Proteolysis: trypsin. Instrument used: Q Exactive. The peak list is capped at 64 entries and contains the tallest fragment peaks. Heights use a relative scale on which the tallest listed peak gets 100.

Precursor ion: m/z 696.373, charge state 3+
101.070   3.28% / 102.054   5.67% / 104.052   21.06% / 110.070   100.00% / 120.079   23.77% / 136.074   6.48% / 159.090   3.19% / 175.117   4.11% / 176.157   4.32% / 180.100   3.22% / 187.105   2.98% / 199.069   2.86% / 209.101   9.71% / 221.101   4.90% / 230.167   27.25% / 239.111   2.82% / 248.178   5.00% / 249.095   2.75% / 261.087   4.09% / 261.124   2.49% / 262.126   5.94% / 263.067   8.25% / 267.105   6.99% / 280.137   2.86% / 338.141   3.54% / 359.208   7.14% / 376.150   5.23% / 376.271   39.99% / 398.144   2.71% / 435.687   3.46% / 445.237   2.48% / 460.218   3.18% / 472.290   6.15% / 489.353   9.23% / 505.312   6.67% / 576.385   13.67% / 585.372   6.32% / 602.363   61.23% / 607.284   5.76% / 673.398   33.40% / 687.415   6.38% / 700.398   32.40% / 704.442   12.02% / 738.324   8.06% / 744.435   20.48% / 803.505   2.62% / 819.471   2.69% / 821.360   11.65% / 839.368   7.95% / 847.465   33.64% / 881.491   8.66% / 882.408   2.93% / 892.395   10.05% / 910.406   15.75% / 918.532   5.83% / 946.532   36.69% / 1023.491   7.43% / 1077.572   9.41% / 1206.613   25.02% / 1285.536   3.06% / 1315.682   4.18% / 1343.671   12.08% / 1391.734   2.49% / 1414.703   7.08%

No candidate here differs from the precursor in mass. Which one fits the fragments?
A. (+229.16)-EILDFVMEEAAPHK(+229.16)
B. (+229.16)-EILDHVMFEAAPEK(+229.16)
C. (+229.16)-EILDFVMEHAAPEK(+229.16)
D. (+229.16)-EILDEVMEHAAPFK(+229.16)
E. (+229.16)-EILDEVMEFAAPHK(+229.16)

Final answer: C, (+229.16)-EILDFVMEHAAPEK(+229.16). Matches (b and y ions) = 10 for A, 11 for B, 16 for C, 5 for D and 5 for E.

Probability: 99%
Identified fragments:
102.054,imm E
104.052,imm M
110.070,imm H
120.079,imm F
209.101,internal HA
230.167,cleaved tag
239.111,internal EH-CO
249.095,internal EH-H2O
261.087,internal ME
267.105,internal EH
280.137,internal HAA
338.141,internal EHA
359.208,b(1)
376.271,y(1)
398.144,internal MEH
472.290,b(2)
505.312,y(2)
585.372,b(3)
602.363,y(3)
673.398,y(4)
700.398,b(4)
744.435,y(5)
819.471,a(5)
847.465,b(5)
881.491,y(6)
918.532,a(6)
946.532,b(6)
1077.572,b(7)
1206.613,b(8)
1315.682,a(9)
1343.671,b(9)
1414.703,b(10)